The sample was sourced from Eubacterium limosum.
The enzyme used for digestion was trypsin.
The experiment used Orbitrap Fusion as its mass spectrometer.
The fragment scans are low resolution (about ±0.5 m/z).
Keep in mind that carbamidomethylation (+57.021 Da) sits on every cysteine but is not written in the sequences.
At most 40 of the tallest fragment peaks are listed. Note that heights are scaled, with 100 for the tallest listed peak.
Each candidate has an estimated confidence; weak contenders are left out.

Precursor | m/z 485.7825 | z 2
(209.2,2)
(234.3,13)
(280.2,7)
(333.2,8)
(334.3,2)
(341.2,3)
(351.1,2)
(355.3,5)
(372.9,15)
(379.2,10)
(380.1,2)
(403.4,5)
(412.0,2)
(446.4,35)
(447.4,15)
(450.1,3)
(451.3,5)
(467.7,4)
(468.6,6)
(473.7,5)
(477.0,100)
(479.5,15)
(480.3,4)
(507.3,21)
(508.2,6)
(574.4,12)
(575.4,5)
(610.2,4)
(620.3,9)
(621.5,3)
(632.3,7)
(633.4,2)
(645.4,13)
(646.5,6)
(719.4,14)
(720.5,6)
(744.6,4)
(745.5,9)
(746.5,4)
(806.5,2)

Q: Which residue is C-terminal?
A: K, that is, lysine.

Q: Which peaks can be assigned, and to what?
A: 234.3: y2; 333.2: y3; 446.4: y4; 574.4: y5; 645.4: y6; 744.6: y7; 372.9: y7²⁺; 209.2: b2-H2O; 379.2: b4-H2O; 507.3: b5-H2O; 620.3: b6-H2O; 719.4: b7-H2O; 806.5: b8-H2O; 477.0: prec-H2O²⁺; 380.1: b4-H2O M+1; 575.4: y5 M+1; 646.5: y6 M+1

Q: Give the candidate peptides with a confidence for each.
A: EPVAQIVSK, 0.99

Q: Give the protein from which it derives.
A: Peptidoglycan DD-metalloendopeptidase family protein (B2M23_13030, A0AAC9W375), residues 325 to 333 (not unique: other genes encoding it, 1).

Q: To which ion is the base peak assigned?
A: m/z 477.0 is labelled prec-H2O²⁺, which refers to the whole peptide after loss of water.

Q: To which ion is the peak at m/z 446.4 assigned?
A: At m/z 446.4: y4, corresponding to the last 4 residues (IVSK), charge 1+.